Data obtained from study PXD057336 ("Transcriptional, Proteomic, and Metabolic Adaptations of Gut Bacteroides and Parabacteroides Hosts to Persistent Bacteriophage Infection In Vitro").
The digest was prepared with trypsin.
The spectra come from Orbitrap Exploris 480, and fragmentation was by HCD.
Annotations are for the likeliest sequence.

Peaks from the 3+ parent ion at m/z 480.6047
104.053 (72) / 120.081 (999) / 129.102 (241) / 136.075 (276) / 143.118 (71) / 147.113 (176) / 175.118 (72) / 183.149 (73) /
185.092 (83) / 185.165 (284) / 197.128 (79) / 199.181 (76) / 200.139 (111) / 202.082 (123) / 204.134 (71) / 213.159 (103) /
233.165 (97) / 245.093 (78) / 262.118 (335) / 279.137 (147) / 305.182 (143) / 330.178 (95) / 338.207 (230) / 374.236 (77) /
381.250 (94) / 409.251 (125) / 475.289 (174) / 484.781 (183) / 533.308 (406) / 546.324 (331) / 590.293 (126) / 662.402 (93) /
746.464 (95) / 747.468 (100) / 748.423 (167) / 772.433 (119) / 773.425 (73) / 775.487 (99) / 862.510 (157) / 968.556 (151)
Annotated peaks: y1 +K = 147.113 | y3²⁺ +LF = 204.134 | y6 +DIH = 772.433 | y8 +PV = 968.556 | y8²⁺ = 484.781 | y9²⁺ +P = 533.308 | b2 +FN = 262.118 | y1-H2O = 129.102 | b2-NH3 = 245.093 | imm F = 120.081
Sequence: FNLPPVDIHLFK, very high
Mods: none
Matched intensity: 42%
Cleavages seen: 6 of 11
Protein match: 4-diphosphocytidyl-2-C-methyl-D-erythritol kinase (ispE, A0A6N2SG14)
Protein positions: 80-91
Organism: Bacteroides intestinalis
Measured neutral mass: 1438.792 Da